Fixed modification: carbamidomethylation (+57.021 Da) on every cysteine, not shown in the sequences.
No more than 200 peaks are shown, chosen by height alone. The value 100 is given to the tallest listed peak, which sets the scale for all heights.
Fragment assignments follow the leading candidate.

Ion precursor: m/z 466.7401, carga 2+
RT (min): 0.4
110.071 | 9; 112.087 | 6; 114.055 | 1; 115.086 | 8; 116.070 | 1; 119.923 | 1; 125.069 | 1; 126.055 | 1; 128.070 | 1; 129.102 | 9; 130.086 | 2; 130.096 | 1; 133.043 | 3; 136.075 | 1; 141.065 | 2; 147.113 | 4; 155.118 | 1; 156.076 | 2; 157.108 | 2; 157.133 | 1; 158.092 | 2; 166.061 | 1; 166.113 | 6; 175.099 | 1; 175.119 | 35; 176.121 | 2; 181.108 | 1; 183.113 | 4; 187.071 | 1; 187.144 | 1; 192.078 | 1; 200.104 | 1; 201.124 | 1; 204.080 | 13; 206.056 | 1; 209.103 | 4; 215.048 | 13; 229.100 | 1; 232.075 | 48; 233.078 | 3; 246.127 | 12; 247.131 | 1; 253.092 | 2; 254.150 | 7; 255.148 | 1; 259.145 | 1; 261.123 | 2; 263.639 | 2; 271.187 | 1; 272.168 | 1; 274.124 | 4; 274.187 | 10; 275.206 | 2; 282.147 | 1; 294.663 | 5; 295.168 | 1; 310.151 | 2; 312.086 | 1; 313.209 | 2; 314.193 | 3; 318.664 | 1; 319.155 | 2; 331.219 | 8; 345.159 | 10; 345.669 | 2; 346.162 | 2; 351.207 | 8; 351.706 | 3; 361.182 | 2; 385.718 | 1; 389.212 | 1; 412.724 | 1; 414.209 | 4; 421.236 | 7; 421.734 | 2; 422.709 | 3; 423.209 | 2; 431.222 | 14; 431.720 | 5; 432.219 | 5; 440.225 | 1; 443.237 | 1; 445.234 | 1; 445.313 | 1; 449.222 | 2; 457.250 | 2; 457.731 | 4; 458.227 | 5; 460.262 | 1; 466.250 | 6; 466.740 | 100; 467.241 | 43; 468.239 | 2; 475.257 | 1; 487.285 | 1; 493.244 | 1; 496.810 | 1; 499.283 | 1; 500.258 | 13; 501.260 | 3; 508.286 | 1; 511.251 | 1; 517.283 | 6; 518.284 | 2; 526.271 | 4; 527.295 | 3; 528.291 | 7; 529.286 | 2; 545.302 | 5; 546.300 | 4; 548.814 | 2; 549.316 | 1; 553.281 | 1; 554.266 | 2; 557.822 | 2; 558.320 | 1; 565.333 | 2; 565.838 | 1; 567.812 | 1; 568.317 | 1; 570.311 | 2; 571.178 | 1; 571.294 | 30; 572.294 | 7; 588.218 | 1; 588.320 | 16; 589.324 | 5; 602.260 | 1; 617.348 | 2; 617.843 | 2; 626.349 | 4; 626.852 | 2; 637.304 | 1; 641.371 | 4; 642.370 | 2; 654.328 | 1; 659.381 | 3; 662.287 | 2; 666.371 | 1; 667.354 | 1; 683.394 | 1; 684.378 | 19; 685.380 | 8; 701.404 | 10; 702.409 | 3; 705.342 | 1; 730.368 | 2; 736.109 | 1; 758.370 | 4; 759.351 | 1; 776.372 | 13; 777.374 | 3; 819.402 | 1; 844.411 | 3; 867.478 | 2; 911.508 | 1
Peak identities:
prec++ 466.740
b2 232.075
prec++ isotope 467.241
y1 175.119
y5-NH3 571.294
y6-NH3 684.378
y5 588.320
y7++ 431.222
y4-NH3 500.258
a2 204.080
internal CI-CO 246.127
b3 345.159
y6 701.404
y2 331.219
y6++ 351.207
y6-NH3 isotope 685.380
y5-NH3 isotope 572.294
imm. R-NH3 112.087
y4 517.283
y7++ isotope 431.720
y5++ 294.663
y7++ 2nd isotope 432.219
prec-NH3++ 458.227
y5 isotope 589.324
internal CI 274.124
prec-H2O++ 457.731
internal AGER 414.209
imm. C(cam) 133.043
y6++ isotope 351.706
y2-NH3 314.193
y7-NH3++ 422.709
y7-NH3 844.411
y4-NH3 isotope 501.260
b2 isotope 233.078
y6 isotope 702.409
y1-H2O 157.108
y1-NH3 158.092
y5-H2O 570.311
y2-H2O 313.209
y4 isotope 518.284
b3 isotope 346.162
y7-NH3++ isotope 423.209
y1 isotope 176.121
y6-H2O 683.394
y3 460.262
b6 602.260
y4++ 259.145
internal CI-CO isotope 247.131
y3-NH3 443.237
internal GE 187.071
Top hit: ACIAGERR
ID confidence: firm, 99%
Other possibilities: none found
Modifications: only the fixed ones | Elemental formula: C36H65N15O12S | Calculated mass: 931.4658 Da | Precursor error: -0.1 ppm | Explained intensity: 66% | Bonds covered: 7 of 7 | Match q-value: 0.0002 | Order not shown by the fragments: none

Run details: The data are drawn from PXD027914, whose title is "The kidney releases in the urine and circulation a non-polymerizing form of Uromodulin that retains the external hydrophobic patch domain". The sample was sourced from Homo sapiens. The sample: material: urine; method: Orbitrap Exploris 480, FAIMS 3 compensation voltages, 180 min gradient. Digestion protease: trypsin. Fragment ions were generated by HCD.